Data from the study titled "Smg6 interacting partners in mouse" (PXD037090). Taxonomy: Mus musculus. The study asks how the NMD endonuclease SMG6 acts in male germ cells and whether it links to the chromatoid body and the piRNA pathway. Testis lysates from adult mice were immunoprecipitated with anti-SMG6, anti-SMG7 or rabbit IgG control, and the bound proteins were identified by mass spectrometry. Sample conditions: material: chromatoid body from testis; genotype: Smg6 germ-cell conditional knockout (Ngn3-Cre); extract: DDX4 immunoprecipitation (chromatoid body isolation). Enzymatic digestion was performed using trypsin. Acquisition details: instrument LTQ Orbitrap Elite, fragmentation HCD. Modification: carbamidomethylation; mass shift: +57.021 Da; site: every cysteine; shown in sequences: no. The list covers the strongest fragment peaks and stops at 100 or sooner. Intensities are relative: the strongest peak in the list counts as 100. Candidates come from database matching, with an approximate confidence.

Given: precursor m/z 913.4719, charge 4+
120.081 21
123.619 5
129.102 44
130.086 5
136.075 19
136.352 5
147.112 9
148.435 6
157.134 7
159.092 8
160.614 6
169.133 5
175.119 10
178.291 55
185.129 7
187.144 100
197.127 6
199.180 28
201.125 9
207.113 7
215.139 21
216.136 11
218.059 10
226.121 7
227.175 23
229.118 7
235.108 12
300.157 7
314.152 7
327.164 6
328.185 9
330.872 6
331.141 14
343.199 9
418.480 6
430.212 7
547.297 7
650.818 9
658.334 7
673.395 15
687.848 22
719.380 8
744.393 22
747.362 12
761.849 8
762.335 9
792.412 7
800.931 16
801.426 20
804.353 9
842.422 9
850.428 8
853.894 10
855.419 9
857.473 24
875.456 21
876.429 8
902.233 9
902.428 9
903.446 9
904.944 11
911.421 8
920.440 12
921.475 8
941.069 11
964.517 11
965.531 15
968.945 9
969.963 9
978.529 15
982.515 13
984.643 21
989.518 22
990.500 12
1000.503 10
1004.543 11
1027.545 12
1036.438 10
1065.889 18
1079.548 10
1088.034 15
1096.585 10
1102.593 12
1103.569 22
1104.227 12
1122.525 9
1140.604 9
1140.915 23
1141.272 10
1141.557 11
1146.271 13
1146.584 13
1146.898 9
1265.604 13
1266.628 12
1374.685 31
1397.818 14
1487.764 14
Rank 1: TIQNNFFDSSKQEAIDVLLLGNTLNSDLADKAR (highly likely, 90%)
Chemical formula: C158H256N44O55 | Calculated monoisotopic mass: 3649.8588 Da | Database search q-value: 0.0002 | Protein: Synaptojanin-1 (Synj1, Q8CHC4) | Protein positions: 462-494
Peak assignments: y1 at 175.119 | y6 at 673.395 | y8 at 875.456 | y9 at 989.518 | y10 at 1102.593 | y13 at 1374.685 | y13²⁺ at 687.848 | y14 at 1487.764 | y14²⁺ at 744.393 | y15²⁺ at 800.931 | y16²⁺ at 857.473 | y18²⁺ at 964.517 | y27³⁺ at 978.529 | y28³⁺ at 1027.545 | y30³⁺ at 1103.569 | y31³⁺ at 1146.271 | b2 at 215.139 | b3 at 343.199 | y12-NH3²⁺ at 650.818 | y15-NH3²⁺ at 792.412 | b2-H2O at 197.127 | b11-NH3 at 1265.604 | b13-NH3²⁺ at 761.849 | b15-NH3²⁺ at 853.894 | b16-NH3²⁺ at 911.421 | b23-NH3²⁺ at 1266.628 | a2 at 187.144 | AID internal at 300.157 | IDV internal at 328.185 | imm F at 120.081 | y15²⁺ iso1 at 801.426